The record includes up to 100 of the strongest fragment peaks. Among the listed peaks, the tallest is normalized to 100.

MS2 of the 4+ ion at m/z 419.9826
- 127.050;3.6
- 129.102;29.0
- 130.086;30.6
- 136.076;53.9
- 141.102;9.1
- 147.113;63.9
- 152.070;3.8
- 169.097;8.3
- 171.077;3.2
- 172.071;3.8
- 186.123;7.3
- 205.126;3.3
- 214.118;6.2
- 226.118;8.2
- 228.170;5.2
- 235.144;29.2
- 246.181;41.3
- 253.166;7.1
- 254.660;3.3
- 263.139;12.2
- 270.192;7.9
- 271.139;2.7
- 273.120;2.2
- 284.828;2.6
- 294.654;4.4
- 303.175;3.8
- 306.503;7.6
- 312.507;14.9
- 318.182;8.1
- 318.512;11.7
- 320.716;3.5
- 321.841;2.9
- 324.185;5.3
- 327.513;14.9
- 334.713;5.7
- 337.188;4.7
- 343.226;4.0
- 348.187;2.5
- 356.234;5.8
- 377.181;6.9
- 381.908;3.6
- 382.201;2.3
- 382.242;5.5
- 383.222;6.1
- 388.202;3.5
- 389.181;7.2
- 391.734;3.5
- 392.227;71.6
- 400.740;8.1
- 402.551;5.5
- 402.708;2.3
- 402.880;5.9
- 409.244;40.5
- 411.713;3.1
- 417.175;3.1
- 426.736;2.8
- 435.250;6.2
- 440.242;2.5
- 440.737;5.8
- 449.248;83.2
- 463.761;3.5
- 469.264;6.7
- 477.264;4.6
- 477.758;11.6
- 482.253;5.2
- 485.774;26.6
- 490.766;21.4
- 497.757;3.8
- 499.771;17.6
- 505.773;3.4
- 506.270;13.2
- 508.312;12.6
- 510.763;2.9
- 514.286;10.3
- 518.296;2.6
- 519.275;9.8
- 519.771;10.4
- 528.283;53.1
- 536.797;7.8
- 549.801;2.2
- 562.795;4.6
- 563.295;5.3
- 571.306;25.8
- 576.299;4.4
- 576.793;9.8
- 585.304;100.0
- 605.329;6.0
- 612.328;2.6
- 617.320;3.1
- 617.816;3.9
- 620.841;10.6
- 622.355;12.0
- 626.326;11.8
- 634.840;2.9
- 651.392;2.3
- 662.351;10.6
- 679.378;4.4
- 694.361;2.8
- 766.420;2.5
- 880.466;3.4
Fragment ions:
129.102 y1-H2O
130.086 y1-NH3
136.076 immonium Y
147.113 y1
172.071 GN internal
186.123 NV-CO internal
205.126 y3²⁺
214.118 NV internal
228.170 y2-H2O
235.144 VY-CO internal
246.181 y2
253.166 b2-NH3
254.660 y4²⁺
263.139 VY internal
270.192 b2
271.139 GNV internal
273.120 NTG internal
334.713 b5²⁺
377.181 NVY internal
382.201 y7-NH3²⁺
383.222 b6-H2O²⁺
392.227 b6²⁺
409.244 y3
440.242 b7-H2O²⁺
440.737 b7-NH3²⁺
449.248 b7²⁺
490.766 b8-H2O²⁺
499.771 b8²⁺
508.312 y4
519.275 b9-H2O²⁺
519.771 b9-NH3²⁺
528.283 b9²⁺
576.299 b10-H2O²⁺
576.793 b10-NH3²⁺
585.304 b10²⁺
605.329 y5-NH3
622.355 y5
626.326 b11-NH3²⁺
634.840 b11²⁺
651.392 b5-NH3
662.351 y6-NH3
679.378 y6
766.420 b6-NH3
880.466 b7-NH3
Best match: LRIREDNTGNVYVK - 99%
PTMs: none; Molecular formula: C72H121N23O23; Cleavages seen: 10 of 13; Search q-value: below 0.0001; Source protein: Kinesin-like protein KIF20B isoform X1 (LOC113499871, A0A7E5W7P1); Residues whose order the peaks leave open: L1-R2, I3-E5

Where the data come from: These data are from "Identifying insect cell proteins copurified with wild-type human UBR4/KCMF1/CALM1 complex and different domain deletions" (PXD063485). Taxon: Trichoplusia ni. Sample conditions: strain: High Five cells; material: purified recombinant human UBR4/KCMF1/CALM1 complex with copurified insect proteins; extract: HisTrap affinity and size-exclusion purification. Protease for the digest: trypsin. The spectra come from Orbitrap Exploris 480, and fragmentation was by HCD.